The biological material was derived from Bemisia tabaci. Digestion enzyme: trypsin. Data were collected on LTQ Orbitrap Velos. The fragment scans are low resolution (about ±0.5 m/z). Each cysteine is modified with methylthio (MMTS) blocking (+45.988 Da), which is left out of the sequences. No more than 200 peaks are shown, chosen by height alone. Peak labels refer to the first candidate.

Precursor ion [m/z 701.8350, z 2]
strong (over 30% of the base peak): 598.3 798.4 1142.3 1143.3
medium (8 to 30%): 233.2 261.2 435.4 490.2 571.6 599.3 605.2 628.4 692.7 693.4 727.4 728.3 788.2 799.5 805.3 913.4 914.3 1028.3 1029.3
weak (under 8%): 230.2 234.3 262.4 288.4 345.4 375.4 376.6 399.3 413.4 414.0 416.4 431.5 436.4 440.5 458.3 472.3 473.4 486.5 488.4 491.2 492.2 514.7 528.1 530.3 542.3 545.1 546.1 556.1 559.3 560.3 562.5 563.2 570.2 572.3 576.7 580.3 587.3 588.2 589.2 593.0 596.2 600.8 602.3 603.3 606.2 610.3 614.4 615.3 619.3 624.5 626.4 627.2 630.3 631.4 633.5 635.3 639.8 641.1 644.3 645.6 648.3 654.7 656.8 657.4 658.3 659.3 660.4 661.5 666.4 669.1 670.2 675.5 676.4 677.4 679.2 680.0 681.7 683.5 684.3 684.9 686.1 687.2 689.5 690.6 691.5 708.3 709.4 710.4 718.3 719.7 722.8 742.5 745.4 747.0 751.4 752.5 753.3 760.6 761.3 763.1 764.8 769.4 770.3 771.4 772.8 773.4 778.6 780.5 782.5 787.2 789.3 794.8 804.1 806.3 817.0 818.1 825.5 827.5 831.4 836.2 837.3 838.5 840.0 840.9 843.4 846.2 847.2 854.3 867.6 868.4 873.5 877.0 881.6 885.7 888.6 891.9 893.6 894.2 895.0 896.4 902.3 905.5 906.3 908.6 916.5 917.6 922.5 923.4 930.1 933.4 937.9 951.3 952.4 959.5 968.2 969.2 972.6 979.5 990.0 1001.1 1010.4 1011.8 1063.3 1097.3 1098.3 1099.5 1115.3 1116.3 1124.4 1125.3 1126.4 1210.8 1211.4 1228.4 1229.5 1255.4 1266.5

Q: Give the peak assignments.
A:
| m/z | ion |
|---|---|
| 435.4 | y3 +FLR |
| 598.3 | y4 +Y |
| 727.4 | y5 +E |
| 798.4 | y6 +A |
| 913.4 | y7 +D |
| 1028.3 | y8 +D |
| 1142.3 | y9 +N |
| 571.6 | y9++ |
| 628.4 | y10++ +L |
| 261.2 | b2 +FL |
| 490.2 | b4 +ND |
| 605.2 | b5 +D |
| 676.4 | b6 +A |
| 805.3 | b7 +E |
| 968.2 | b8 +Y |
| 1115.3 | b9 +F |
| 1228.4 | b10 +L |
| 472.3 | b4-H2O |
| 587.3 | b5-H2O |
| 588.2 | b5-NH3 |
| 658.3 | b6-H2O |
| 788.2 | b7-NH3 |
| 951.3 | b8-NH3 |
| 1098.3 | b9-NH3 |
| 233.2 | a2 |
| 692.7 | parent-H2O++ |
| 436.4 | y3 isotope |
| 491.2 | b4 isotope |
| 589.2 | b5-NH3 isotope |
| 599.3 | y4 isotope |
| 606.2 | b5 isotope |
| 677.4 | b6 isotope |
| 728.3 | y5 isotope |
| 789.3 | b7-NH3 isotope |
| 799.5 | y6 isotope |
| 806.3 | b7 isotope |
| 914.3 | y7 isotope |
| 952.4 | b8-NH3 isotope |
| 969.2 | b8 isotope |
| 1029.3 | y8 isotope |
| 1099.5 | b9-NH3 isotope |
| 1116.3 | b9 isotope |
| 1143.3 | y9 isotope |
| 1229.5 | b10 isotope |

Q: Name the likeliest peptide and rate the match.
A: FLNDDAEYFLR, 99%